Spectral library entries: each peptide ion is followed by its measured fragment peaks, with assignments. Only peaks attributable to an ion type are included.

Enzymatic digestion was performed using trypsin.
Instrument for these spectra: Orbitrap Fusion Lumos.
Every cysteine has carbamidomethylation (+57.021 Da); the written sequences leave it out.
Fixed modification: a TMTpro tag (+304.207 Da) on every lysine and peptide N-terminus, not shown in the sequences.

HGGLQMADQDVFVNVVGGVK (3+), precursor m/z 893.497
[
679.326; 9999 b10²⁺
664.430; 5292 y4
728.860; 4580 b11²⁺
763.497; 3415 y5
451.319; 2959 y1
399.232; 2702 b5²⁺
557.783; 2230 b8²⁺
802.398; 1656 b12²⁺
621.812; 1598 b9²⁺
464.752; 1492 b6²⁺
607.408; 1445 y3
670.815; 1432 b10-NH3²⁺
797.457; 1398 b5
976.603; 1272 y7
500.271; 1113 b7²⁺
928.495; 992 b6
999.533; 950 b7
442.272; 907 b1
862.566; 801 y6
1114.564; 745 b8
670.318; 729 b10-H2O²⁺
669.402; 724 b4
1357.648; 622 b10
852.431; 547 b13²⁺ M+1
958.988; 480 b15²⁺ M+1
361.186; 444 internal FVN
550.388; 392 y2
214.118; 386 internal VN
359.118; 356 internal DQD
556.316; 354 b3
460.252; 332 internal VFVN
851.928; 319 b13²⁺
430.156; 311 internal ADQD
958.483; 295 b15²⁺
305.214; 288 tag ion
908.949; 272 b14²⁺
1075.677; 240 y8
244.091; 231 internal DQ
]
Estimated confidence: highly likely

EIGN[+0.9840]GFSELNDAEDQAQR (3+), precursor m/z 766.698
[
776.411; 9999 b5
1046.449; 5529 y9
817.378; 4758 y7
434.257; 4064 b1
502.273; 3940 y4
547.341; 3739 b2
1139.555; 3725 b8
120.081; 3490 immonium F
932.403; 3308 y8
719.391; 3258 b4
604.362; 3174 b3
746.343; 3039 y6
923.480; 2956 b6
617.299; 2954 y5
992.502; 1772 b7-H2O
374.214; 1697 y3
175.119; 1654 y1
1029.422; 1535 y9-NH3
1159.533; 1415 y10
895.482; 1389 a6
1010.512; 1302 b7
303.177; 1056 y2
230.077; 1039 internal ND
217.082; 1026 internal SE
305.215; 893 tag ion
485.246; 799 y4-NH3
1121.542; 722 b8-H2O
343.161; 647 internal LND
1142.508; 634 y10-NH3
]
Estimated confidence: almost certain

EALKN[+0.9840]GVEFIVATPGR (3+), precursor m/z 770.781
[
1146.633; 9999 y11 M+1
1145.631; 9883 y11
799.956; 6870 b9²⁺ M+1
583.355; 6470 b5²⁺
329.193; 6200 y3
725.922; 4956 b8²⁺
501.277; 4783 y5
856.000; 4276 b10²⁺
860.496; 4161 y8
434.257; 3717 b1
312.166; 3633 y3-NH3
799.453; 3630 b9²⁺
765.112; 3490 precursor-NH3³⁺
505.292; 3252 b2
600.346; 3230 y6
618.376; 2849 b3
989.539; 2717 y9
1260.654; 2649 y12
847.490; 2589 b10-NH3²⁺
430.238; 2414 y4
661.403; 2407 b7²⁺
305.214; 2085 tag ion
905.536; 1968 b11²⁺
939.037; 1702 y15²⁺
846.985; 1587 y13²⁺
]
Estimated confidence: almost certain